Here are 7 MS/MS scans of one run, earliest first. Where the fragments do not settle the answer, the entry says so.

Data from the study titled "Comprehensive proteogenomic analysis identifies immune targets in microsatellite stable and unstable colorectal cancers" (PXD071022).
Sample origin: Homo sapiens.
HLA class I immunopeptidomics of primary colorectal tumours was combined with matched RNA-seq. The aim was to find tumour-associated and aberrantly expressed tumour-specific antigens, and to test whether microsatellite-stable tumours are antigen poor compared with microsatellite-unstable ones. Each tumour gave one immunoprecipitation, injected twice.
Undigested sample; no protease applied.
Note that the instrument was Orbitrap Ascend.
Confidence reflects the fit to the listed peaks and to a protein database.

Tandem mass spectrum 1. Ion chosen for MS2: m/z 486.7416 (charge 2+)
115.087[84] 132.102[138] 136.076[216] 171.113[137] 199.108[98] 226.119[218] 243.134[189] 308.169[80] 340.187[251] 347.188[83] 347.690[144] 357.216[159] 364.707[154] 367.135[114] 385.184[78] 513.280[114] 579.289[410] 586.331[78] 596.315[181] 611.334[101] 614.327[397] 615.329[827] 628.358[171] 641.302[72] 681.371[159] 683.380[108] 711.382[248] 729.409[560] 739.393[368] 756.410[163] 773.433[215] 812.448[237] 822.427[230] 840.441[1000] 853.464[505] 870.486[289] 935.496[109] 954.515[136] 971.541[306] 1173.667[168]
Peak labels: 132.102 (y1 +L), 385.184 (b4), 641.302 (b6 +QQ), 243.134 (y2-H2O)
Candidate: QANAQQAEL
Confidence in the match: leaning

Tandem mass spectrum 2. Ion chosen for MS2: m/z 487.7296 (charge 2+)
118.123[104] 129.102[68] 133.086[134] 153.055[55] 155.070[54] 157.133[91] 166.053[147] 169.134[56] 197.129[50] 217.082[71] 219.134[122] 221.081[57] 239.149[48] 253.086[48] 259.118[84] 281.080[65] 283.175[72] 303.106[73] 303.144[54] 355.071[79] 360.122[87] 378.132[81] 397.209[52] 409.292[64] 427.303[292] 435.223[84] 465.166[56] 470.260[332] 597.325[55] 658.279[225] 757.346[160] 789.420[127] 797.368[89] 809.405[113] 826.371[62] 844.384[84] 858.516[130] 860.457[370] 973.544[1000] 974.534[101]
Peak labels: 166.053 (y1 +M(ox)), 281.080 (y2 +D), 378.132 (y3 +P), 465.166 (y4 +S), 597.325 (b6), 809.405 (b8 +PD), 217.082 (y2-CH4SO), 360.122 (y3-H2O), 797.368 (y8-CH4SO)
Candidate: LPVAESPDM(ox)
Confidence in the match: fairly confident
PTMs: oxidation on M9
Formula: C41H67N9O16S
Calculated mass: 973.4426 Da
Precursor mass error: +2.0 ppm
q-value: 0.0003

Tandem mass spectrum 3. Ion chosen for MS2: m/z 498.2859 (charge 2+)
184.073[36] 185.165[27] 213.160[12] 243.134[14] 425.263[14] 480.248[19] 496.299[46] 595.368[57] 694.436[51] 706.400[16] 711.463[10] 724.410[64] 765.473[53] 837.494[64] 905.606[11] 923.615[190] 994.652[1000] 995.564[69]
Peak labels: 425.263 (y3 +HRL), 496.299 (y4 +A), 595.368 (y5 +V), 724.410 (y6 +E), 837.494 (y7 +L), 706.400 (y6-H2O), 995.564 (p)
Candidate: SALEVAHRL
Confidence in the match: fairly confident
PTMs: none
Formula: C43H74N14O13
Calculated mass: 994.5560 Da
Precursor mass error: +1.3 ppm
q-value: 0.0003

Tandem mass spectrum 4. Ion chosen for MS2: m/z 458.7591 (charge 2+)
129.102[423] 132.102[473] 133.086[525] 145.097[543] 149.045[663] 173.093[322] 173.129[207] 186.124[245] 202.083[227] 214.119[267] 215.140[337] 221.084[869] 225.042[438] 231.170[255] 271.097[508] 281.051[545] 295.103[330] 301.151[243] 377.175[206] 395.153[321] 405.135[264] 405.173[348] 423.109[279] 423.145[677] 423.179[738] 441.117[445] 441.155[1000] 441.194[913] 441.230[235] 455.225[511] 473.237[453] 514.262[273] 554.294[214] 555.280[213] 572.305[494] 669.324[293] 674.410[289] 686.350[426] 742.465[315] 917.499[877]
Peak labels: 132.102 (y1 +L), 231.170 (y2 +V), 173.093 (b2 +TA), 473.237 (b5 +VSN), 572.305 (b6 +V), 686.350 (b7 +N), 455.225 (b5-H2O), 554.294 (b6-H2O), 555.280 (b6-NH3), 669.324 (b7-NH3), 145.097 (a2), 301.151 (VSN internal)
Candidate: TAVSNVNVL
Confidence in the match: confident
PTMs: none
Formula: C39H69N11O14
Calculated mass: 915.5025 Da
Precursor mass error: +1.2 ppm
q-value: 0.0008

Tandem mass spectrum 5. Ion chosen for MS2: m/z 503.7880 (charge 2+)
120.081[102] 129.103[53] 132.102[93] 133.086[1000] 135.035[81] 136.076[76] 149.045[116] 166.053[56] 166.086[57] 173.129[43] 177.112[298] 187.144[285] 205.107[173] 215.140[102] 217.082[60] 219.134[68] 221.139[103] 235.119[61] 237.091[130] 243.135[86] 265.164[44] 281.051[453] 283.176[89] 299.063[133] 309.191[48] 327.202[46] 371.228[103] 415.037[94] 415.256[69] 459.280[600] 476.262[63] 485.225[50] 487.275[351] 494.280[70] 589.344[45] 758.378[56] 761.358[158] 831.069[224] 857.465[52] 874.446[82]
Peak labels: 132.102 (y1 +L), 219.134 (y2 +S), 235.119 (b2 +HP), 476.262 (b4 +LQ), 589.344 (b5 +I), 857.465 (b8-H2O)
Candidate: HPLQIQASL
Confidence in the match: fairly confident
PTMs: none
Formula: C45H75N13O13
Calculated mass: 1005.5607 Da
Precursor mass error: +0.7 ppm
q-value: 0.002

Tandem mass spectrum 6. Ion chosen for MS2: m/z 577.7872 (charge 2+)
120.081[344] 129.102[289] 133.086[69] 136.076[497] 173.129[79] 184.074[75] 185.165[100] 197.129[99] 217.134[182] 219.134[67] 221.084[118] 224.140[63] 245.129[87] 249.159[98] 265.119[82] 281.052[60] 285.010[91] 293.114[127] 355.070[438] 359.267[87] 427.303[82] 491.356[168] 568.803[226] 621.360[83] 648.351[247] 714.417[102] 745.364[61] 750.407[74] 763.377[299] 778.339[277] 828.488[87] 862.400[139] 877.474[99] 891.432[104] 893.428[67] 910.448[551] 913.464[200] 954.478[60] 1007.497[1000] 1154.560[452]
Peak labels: 648.351 (y5), 763.377 (y6 +D), 910.448 (y7 +F), 1007.497 (y8 +P), 245.129 (b2 +FP), 745.364 (y6-H2O), 893.428 (y7-NH3), 217.134 (a2), 120.081 (immonium F)
Candidate: FPFDTRQML
Confidence in the match: confident
PTMs: none
Formula: C53H79N13O14S
Calculated mass: 1153.5590 Da
Precursor mass error: +0.7 ppm
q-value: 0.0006

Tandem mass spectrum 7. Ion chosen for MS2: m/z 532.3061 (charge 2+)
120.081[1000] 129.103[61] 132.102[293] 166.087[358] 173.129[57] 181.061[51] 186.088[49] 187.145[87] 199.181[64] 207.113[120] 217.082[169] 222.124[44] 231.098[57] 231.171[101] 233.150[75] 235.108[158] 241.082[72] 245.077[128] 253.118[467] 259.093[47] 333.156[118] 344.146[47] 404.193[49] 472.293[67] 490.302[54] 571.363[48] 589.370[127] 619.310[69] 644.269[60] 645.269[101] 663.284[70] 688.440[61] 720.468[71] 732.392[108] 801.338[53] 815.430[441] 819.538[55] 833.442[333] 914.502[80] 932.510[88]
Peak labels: 132.102 (y1 +L), 231.171 (y2 +V), 720.468 (y6), 819.538 (y7 +V), 245.077 (b2 +DE), 344.146 (b3 +V), 619.310 (b5 +KF), 732.392 (b6 +L), 833.442 (b7 +T), 932.510 (b8 +V), 815.430 (b7-H2O), 914.502 (b8-H2O), 217.082 (a2), 490.302 (KFLT internal), 120.081 (immonium F)
Candidate: DEVKFLTVL
Confidence in the match: confident
PTMs: none
Formula: C50H82N10O15
Calculated mass: 1062.5961 Da
Precursor mass error: +1.4 ppm
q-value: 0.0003